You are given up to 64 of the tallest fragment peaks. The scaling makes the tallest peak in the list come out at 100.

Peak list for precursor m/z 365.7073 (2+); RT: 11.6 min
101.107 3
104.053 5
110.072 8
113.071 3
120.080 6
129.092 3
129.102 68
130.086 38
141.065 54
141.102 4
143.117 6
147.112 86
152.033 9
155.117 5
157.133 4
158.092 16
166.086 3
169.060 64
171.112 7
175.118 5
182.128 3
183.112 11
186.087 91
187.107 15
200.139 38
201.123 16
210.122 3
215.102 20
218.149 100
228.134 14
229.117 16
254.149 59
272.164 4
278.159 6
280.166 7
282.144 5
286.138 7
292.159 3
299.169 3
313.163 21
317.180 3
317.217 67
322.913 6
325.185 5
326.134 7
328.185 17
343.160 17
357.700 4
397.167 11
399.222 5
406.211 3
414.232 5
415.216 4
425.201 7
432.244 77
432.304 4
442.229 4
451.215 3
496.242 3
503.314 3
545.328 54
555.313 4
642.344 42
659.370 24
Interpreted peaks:
ion	m/z
y1 +K	147.112
y2 +A	218.149
y3 +V	317.217
y4 +D	432.244
y5 +I	545.328
y6 +N	659.370
b2 +AN	186.087
b3 +I	299.169
y1-H2O	129.102
y1-NH3	130.086
y2-H2O	200.139
y2-NH3	201.123
y4-H2O	414.232
y4-NH3	415.216
y6-NH3	642.344
b2-NH3	169.060
b3-NH3	282.144
b4-NH3	397.167
b5-NH3	496.242
a2	158.092
int(VA-CO)	143.117
int(VA)	171.112
int(DV-CO)	187.107
int(DV)	215.102
int(NI)	228.134
int(ID)	229.117
int(DVA)	286.138
int(IDV)	328.185
int(NID)	343.160
int(IDVA)	399.222
int(NIDV)	442.229
immonium K	101.107
Sequence: ANIDVAK, probability 99%
Mods: none; Molecular formula: C31H55N9O11; Calculated mass: 729.4021 Da; Precursor error: -2.8 ppm; Backbone bonds with an ion: 6 of 6; Precursor neutral mass: 729.400 Da

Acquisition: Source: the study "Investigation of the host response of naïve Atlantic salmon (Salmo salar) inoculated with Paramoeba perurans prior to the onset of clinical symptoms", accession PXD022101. Source organism: Salmo salar. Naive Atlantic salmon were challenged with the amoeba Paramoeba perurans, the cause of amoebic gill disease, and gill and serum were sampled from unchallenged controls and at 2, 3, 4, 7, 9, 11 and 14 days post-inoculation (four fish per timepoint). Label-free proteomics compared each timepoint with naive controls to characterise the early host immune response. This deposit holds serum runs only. Digested with trypsin. How were the spectra acquired? On Q Exactive, using HCD.